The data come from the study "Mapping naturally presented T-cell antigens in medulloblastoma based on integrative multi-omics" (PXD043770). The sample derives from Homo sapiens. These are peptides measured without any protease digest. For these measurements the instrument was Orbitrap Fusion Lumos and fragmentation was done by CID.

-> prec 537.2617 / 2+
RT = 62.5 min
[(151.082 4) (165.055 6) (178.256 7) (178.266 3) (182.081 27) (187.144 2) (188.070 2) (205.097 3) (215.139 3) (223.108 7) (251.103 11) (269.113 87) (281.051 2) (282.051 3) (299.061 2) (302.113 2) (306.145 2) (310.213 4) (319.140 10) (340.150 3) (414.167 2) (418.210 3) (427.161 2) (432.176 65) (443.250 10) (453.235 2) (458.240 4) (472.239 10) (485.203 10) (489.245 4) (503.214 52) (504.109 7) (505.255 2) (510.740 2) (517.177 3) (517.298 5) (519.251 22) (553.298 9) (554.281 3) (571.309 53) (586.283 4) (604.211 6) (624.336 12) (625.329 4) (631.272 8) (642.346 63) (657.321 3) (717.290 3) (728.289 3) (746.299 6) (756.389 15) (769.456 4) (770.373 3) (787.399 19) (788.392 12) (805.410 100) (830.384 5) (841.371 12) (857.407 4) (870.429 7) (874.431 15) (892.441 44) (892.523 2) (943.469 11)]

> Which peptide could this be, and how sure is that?
LTLDQAYSY - 0.99

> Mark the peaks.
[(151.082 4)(?) (165.055 6)(?) (178.256 7)(?) (178.266 3)(?) (182.081 27)(y1) (187.144 2)(a2) (188.070 2)(?) (205.097 3)(?) (215.139 3)(b2) (223.108 7)(?) (251.103 11)(y2-H2O) (269.113 87)(y2) (281.051 2)(?) (282.051 3)(?) (299.061 2)(?) (302.113 2)(?) (306.145 2)(?) (310.213 4)(b3-H2O) (319.140 10)(?) (340.150 3)(?) (414.167 2)(y3-H2O) (418.210 3)(?) (427.161 2)(?) (432.176 65)(y3) (443.250 10)(b4) (453.235 2)(?) (458.240 4)(?) (472.239 10)(?) (485.203 10)(y4-H2O) (489.245 4)(?) (503.214 52)(y4) (504.109 7)(?) (505.255 2)(?) (510.740 2)(?) (517.177 3)(?) (517.298 5)(?) (519.251 22)(?) (553.298 9)(b5-H2O) (554.281 3)(b5-NH3) (571.309 53)(b5) (586.283 4)(?) (604.211 6)(?) (624.336 12)(b6-H2O) (625.329 4)(?) (631.272 8)(y5) (642.346 63)(b6) (657.321 3)(?) (717.290 3)(?) (728.289 3)(y6-H2O) (746.299 6)(y6) (756.389 15)(?) (769.456 4)(?) (770.373 3)(?) (787.399 19)(b7-H2O) (788.392 12)(?) (805.410 100)(b7) (830.384 5)(?) (841.371 12)(y7-H2O) (857.407 4)(?) (870.429 7)(?) (874.431 15)(b8-H2O) (892.441 44)(b8) (892.523 2)(?) (943.469 11)(?)]

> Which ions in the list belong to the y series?
y1, y2, y3, y4, y5 and y6.

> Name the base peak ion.
Peak at m/z 805.410, assigned b7: the first 7 residues (LTLDQAY), charge 1+.